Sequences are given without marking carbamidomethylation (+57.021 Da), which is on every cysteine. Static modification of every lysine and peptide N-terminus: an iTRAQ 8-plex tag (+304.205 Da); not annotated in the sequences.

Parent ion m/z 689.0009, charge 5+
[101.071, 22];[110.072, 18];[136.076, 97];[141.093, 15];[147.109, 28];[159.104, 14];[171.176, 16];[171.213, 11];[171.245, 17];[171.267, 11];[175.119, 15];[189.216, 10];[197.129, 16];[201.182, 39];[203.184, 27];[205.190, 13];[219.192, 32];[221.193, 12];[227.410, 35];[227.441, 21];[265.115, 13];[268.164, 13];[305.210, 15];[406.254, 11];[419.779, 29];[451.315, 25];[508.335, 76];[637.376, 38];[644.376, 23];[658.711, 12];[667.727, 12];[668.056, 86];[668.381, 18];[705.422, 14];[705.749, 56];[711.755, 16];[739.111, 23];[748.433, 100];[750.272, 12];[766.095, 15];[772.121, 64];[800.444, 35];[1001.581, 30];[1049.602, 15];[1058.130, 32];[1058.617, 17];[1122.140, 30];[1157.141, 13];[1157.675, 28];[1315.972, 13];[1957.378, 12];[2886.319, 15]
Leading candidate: TKPVTGNLRPEEALQALTIYEGK
Match probability: 99%
Molecular formula: C133[13C]21H258N39[15N]3O45
Explained intensity: 60%
Cleavages seen: 11 of 22
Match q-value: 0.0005
Precursor neutral mass: 3439.968 Da
Residues the ladder does not order: P3-E12, L17-I19
What each peak is:
  101.071 immonium Q
  136.076 immonium Y
  197.129 internal PV
  305.210 intact tag
  406.254 b1
  419.779 b2^2
  451.315 y1
  508.335 y2
  637.376 y3
  644.376 b12^3
  668.056 b13^3
  705.749 b14^3
  748.433 b15^3
  772.121 b16^3
  800.444 y4
  1001.581 b13^2
  1049.602 b14-NH3^2
  1058.130 b14^2
  1122.140 b15^2
  1157.675 b16^2

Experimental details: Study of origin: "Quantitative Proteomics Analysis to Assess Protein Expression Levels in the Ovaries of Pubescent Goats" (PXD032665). The material is from Capra hircus. The sample: strain: Anhui white goat; material: ovary; itraq mix: prepubertal and pubertal ovaries. The digestion used trypsin. Mass spectrometer: Q Exactive HF.